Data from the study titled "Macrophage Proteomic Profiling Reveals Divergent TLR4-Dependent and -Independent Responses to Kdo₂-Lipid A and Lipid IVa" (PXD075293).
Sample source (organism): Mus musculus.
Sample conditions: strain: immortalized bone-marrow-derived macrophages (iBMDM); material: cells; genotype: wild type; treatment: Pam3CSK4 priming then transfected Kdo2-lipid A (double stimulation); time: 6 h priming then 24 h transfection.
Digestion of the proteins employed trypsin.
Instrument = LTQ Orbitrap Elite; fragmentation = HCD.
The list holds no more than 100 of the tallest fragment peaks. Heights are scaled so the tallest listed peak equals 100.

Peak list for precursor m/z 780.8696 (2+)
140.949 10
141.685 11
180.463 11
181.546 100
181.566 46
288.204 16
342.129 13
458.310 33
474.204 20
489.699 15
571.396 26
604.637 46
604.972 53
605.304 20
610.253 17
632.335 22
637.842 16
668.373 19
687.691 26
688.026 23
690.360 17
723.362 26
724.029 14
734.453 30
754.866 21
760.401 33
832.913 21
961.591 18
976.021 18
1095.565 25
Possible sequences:
1. LAC[+57.0215]EAEPTGQESLR, 0.60
2. none of these, 0.40
Measured neutral mass: 1559.725 Da
Ions assigned: y5 = 632.335; b4 = 474.204; y2 = 288.204